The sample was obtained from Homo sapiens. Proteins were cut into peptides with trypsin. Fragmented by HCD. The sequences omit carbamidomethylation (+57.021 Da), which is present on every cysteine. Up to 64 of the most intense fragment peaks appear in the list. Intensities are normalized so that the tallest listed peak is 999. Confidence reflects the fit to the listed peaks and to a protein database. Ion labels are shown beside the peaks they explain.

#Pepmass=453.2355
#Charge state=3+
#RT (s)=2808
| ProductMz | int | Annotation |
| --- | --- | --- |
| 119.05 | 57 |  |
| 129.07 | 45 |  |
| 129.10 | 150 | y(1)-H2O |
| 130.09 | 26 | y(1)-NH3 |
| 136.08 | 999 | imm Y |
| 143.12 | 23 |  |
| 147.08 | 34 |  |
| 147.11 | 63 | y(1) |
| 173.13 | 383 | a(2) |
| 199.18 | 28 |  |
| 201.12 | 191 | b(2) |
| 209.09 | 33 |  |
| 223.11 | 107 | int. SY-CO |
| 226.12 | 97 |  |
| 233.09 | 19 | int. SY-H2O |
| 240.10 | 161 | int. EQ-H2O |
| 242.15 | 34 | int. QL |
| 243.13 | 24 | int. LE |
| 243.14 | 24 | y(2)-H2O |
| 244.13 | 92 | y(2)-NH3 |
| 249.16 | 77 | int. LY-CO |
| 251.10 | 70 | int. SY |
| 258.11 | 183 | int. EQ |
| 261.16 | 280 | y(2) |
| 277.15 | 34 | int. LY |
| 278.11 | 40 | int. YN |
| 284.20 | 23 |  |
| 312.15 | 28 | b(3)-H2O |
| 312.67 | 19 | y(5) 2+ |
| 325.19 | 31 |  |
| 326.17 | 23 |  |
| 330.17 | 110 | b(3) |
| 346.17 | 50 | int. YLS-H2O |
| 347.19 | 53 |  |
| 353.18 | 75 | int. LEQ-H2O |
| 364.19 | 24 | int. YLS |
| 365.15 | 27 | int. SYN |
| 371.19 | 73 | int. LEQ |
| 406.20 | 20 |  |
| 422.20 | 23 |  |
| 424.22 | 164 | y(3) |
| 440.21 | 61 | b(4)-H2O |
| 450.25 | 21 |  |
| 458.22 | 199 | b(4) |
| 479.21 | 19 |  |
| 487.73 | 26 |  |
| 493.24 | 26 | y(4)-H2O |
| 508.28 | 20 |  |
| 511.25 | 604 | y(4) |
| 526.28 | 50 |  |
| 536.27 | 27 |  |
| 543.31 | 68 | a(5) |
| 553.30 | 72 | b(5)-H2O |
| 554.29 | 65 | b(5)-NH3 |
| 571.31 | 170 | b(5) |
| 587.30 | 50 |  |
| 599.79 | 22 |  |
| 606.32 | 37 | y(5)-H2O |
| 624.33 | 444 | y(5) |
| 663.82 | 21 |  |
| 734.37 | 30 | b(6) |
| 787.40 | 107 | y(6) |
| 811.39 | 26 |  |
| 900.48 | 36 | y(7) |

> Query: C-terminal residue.
K = lysine.

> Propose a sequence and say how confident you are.
1. SLEQLYLSYNK, 0.99

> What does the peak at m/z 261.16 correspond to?
The annotation at m/z 261.16 is y(2), which stands for the last 2 residues (NK), charge 1+.

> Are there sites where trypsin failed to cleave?
Count: 0.

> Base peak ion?
Ion: imm Y. m/z: 136.08. Corresponds to the immonium ion of tyrosine.